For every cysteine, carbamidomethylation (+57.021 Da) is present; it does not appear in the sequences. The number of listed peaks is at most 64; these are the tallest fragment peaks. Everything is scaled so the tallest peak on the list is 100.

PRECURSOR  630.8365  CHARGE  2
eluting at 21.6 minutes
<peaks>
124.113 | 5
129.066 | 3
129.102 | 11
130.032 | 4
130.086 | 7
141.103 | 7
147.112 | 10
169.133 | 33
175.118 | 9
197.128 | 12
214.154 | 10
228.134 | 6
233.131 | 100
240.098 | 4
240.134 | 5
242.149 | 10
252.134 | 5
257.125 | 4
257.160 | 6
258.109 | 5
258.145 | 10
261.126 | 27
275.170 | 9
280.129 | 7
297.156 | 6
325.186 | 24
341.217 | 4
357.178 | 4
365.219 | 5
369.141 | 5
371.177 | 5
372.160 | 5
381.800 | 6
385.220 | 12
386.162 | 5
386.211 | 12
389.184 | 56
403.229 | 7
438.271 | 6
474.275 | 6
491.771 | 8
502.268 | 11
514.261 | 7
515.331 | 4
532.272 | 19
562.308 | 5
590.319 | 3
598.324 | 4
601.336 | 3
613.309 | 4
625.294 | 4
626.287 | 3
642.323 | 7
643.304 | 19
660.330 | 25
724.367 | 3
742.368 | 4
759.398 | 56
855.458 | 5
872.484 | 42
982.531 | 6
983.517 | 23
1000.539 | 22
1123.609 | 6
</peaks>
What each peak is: {"y1": 147.112, "y2": 275.170, "y3": 403.229, "y4": 532.272, "y5": 660.330, "y6": 759.398, "y7": 872.484, "y8": 1000.539, "b2": 261.126, "b3": 389.184, "b4": 502.268, "b5": 601.336, "y1-H2O": 129.102, "y1-NH3": 130.086, "y2-H2O": 257.160, "y2-NH3": 258.145, "y3-H2O": 385.220, "y4-H2O": 514.261, "y5-H2O": 642.323, "y5-NH3": 643.304, "y6-NH3": 742.368, "y7-NH3": 855.458, "y8-H2O": 982.531, "y8-NH3": 983.517, "y8-H2O++": 491.771, "b2-CH4SO": 197.128, "b3-CH4SO": 325.186, "b3-H2O": 371.177, "b3-NH3": 372.160, "b4-CH4SO": 438.271, "a2": 233.131, "a4": 474.275, "int LQ-CO": 214.154, "int VQ": 228.134, "int QE-H2O": 240.098, "int LQ": 242.149, "int QQ": 257.125, "int QE": 258.109, "int QIV": 341.217, "int VQE": 357.178}
First choice: M(+15.99)LQIVQEQQK (very high, 99%)
Modified residues: oxidation on M1
Precursor mass error: +3.2 ppm
Matched intensity: 80%
Bond coverage: 8 of 9
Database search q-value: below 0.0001
Measured neutral mass: 1259.658 Da
Order not shown by the fragments: M1-L2

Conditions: For digestion, trypsin was used. Precursors were fragmented using HCD; instrument: Q Exactive.